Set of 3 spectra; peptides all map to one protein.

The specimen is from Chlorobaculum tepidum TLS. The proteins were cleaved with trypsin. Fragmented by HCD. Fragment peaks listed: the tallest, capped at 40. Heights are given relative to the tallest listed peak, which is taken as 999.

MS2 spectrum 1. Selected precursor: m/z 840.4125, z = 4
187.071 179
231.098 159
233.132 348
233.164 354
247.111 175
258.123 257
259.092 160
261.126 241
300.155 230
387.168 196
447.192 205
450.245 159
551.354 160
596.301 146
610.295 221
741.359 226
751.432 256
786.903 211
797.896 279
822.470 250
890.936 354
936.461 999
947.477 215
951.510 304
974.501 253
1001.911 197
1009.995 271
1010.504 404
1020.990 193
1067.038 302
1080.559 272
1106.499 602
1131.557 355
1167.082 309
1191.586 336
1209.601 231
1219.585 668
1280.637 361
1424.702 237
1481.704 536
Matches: {"LFAKDDETEGLVM[Oxidation]IGEIGGSAEEEAAEYIKK": "99%"}
Fragment ions:
187.07  int EG
231.10  int ET
233.13  int M[Oxidation]I-CO
233.16  a2
247.11  int VM[Oxidation]
259.09  int EE
261.13  int M[Oxidation]I
300.16  int EGL
447.19  int M[Oxidation]IGE
551.35  y4
596.30  y10-H2O++
610.30  b11++
741.36  y14++
751.43  y6
797.90  y15++
822.47  y7
890.94  y17++
947.48  y18++
951.51  y8
1020.99  y19++
1080.56  y9
1106.50  b10
1191.59  y10-H2O
1209.60  y10
1219.59  b11
1280.64  y11
1424.70  y13
1481.70  y14

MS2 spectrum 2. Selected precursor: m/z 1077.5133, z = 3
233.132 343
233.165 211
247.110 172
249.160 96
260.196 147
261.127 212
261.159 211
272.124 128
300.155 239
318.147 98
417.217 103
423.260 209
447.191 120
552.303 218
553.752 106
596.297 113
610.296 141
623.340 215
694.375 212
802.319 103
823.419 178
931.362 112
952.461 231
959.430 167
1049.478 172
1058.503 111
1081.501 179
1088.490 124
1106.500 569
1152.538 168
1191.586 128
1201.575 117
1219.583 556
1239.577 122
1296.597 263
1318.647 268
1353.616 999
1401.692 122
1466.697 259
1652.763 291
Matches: {"LFAKDDETEGLVM[Oxidation]IGEIGGSAEEEAAEYIK": "99%"}
Fragment ions:
233.13  int M[Oxidation]I-CO
233.17  a2
247.11  int VM[Oxidation]
260.20  y2
261.13  int M[Oxidation]I
261.16  b2
272.12  int EAA
300.16  int EGL
318.15  int M[Oxidation]IG
417.22  int GLVM[Oxidation]
423.26  y3
447.19  int M[Oxidation]IGE
552.30  y4
553.75  b10++
610.30  b11++
623.34  y5
694.38  y6
823.42  y7
952.46  y8
1049.48  b9
1081.50  y9
1088.49  b10-H2O
1106.50  b10
1152.54  y10
1191.59  a11
1201.58  b11-H2O
1219.58  b11
1239.58  y11
1296.60  y12
1318.65  b12
1353.62  y13
1401.69  b13-CH4SO
1466.70  y14
1652.76  y16

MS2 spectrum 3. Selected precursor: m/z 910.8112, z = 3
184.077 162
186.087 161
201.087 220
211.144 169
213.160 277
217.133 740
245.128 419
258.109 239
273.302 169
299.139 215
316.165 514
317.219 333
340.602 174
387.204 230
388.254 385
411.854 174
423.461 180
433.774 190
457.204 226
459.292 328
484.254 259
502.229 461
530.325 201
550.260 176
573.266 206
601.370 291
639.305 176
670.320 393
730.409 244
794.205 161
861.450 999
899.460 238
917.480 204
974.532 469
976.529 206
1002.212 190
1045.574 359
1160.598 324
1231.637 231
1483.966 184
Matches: {"AEANATVIFVPAPFAADAIMEAAAAGLK": "99%"}
Fragment ions:
186.09  int AN
201.09  b2
213.16  int VI
217.13  int PF-CO
245.13  int PF
258.11  int AAD
316.17  int APF
317.22  y3
387.20  int APFA
388.25  y4
457.20  b5
459.29  y5
484.25  int PAPFA
502.23  int PFAAD
530.33  y6
573.27  int PFAADA
601.37  y7
639.31  b7-H2O
730.41  y8
861.45  y9
899.46  b9-H2O
917.48  b9
974.53  y10
1045.57  y11
1160.60  y12
1231.64  y13

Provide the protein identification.
Succinate--CoA ligase [ADP-forming] subunit alpha (sucD, Q8KFQ3).

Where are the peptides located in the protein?
AEANATVIFVPAPFAADAIMEAAAAGLK (73-100), LFAKDDETEGLVMIGEIGGSAEEEAAEYIK (203-232), LFAKDDETEGLVMIGEIGGSAEEEAAEYIKK (203-233).

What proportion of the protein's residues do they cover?
Coverage 20% (59/300 residues).